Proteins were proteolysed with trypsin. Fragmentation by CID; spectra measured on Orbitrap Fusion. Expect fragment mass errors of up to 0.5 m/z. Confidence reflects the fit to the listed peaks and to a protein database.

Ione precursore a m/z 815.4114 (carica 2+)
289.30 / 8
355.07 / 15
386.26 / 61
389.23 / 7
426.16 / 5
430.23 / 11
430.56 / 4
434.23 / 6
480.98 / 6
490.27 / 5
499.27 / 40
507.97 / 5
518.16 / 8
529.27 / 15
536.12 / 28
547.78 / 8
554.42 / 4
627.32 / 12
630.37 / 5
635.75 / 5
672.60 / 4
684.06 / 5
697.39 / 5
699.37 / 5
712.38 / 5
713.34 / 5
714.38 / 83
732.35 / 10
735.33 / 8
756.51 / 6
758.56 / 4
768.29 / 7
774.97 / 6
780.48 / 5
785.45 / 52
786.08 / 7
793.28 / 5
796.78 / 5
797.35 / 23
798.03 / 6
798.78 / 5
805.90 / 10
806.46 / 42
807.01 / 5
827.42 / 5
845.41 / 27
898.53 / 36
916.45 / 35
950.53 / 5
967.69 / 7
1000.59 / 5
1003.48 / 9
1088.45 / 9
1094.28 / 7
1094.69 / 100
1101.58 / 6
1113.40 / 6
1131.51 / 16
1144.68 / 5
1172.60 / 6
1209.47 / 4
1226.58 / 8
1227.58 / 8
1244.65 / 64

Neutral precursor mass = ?
1628.808 Da, which is the difference m/z − 1.00728 multiplied by 2.

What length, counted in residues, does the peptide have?
Number of residues: 15.

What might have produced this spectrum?
GFSDEPVLASQLPNR - 99%

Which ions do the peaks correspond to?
{"y2": 289.30, "y3": 386.26, "b4-H2O": 389.23, "y4": 499.27, "b5-H2O": 518.16, "b5": 536.12, "y10^2": 547.78, "y5": 627.32, "y6-NH3": 697.39, "y13^2": 713.34, "y6": 714.38, "b7": 732.35, "y7": 785.45, "p-H2O^2": 806.46, "b8-H2O": 827.42, "b8": 845.41, "y8": 898.53, "b9": 916.45, "b10": 1003.48, "y10": 1094.69, "b11": 1131.51, "b12-H2O": 1226.58, "b12": 1244.65}

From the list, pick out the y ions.
y2, y3, y4, y5, y6, y7, y8, y10 and y13.